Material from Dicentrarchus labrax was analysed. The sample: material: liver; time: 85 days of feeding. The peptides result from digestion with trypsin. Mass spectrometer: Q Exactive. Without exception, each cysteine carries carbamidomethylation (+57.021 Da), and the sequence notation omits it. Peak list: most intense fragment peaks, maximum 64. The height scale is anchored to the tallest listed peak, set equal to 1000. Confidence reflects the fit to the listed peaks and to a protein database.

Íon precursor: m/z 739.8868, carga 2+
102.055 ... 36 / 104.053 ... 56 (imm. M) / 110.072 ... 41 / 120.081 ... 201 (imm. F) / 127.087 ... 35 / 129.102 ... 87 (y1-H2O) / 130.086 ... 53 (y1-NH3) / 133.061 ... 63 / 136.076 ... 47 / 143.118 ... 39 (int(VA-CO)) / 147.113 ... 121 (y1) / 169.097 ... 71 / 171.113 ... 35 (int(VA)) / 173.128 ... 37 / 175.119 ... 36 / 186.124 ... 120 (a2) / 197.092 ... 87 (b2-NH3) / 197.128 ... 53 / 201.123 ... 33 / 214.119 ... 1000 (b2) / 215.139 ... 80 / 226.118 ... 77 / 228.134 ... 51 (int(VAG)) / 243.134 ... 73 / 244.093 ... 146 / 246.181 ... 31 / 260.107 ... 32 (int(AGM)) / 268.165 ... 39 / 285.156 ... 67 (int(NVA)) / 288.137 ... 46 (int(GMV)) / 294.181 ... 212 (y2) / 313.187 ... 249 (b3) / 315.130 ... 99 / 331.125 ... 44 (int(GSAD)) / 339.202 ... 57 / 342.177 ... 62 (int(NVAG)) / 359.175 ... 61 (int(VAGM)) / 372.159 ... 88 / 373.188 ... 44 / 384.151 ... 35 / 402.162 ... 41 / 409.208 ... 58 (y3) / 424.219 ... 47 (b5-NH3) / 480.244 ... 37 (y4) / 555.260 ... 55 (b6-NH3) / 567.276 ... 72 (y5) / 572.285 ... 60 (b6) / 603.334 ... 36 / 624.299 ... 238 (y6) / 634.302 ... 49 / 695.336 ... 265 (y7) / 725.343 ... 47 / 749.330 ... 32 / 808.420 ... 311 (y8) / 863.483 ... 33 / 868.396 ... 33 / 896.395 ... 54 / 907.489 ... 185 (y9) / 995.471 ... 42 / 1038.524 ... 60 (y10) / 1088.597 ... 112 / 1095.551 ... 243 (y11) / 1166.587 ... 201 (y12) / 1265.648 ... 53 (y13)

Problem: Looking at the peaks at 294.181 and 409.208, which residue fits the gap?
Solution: The spacing comes out at 115.027. That corresponds to aspartate (D), residue mass 115.027.

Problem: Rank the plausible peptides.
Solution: VNVAGMVLAGSADFK
ID confidence: secure

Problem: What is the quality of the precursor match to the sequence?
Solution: m/z calculated: 739.8872. Resulting error: -0.6 ppm.

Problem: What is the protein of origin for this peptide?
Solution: Eukaryotic peptide chain release factor subunit 1 (A0A8C4DWB8), residues 219 to 233.

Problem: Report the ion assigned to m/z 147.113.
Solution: The signal at m/z 147.113 corresponds to y1, namely the last residue (K), charge 1+.